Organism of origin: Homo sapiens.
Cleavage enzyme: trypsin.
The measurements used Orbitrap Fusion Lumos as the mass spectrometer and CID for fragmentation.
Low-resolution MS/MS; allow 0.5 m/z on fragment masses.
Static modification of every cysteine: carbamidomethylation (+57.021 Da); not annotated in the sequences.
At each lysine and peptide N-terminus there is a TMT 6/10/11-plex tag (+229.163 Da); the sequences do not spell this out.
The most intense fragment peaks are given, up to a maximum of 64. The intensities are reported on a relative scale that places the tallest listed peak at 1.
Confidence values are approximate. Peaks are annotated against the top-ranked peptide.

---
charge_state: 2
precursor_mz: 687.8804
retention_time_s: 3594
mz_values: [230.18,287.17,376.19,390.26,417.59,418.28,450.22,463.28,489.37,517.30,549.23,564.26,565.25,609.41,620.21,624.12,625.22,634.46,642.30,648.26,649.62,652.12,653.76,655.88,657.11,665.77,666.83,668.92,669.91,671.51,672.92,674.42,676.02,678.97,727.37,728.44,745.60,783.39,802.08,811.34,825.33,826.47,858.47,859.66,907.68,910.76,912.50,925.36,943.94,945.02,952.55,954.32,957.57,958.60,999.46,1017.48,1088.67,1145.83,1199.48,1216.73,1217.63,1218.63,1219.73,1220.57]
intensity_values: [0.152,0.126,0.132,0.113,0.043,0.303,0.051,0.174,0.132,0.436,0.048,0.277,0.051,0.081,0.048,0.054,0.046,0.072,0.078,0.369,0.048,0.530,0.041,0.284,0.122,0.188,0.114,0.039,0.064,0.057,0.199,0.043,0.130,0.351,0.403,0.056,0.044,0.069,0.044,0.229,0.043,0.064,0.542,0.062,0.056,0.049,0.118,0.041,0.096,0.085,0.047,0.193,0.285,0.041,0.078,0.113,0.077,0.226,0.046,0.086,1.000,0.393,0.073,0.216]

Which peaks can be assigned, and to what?
287.17 b1; 376.19 y1; 390.26 a2; 418.28 b2; 463.28 y2; 489.37 a3; 517.30 b3; 564.26 y3; 565.25 y3 iso1; 648.26 b4; 678.97 precursor-H2O^2+; 727.37 y4; 728.44 y4 iso1; 783.39 a5; 811.34 b5; 858.47 y5; 859.66 y5 iso1; 912.50 b6; 957.57 y6; 958.60 y6 iso1; 999.46 b7; 1088.67 y7

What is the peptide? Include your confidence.
GMVMYTSK, 0.99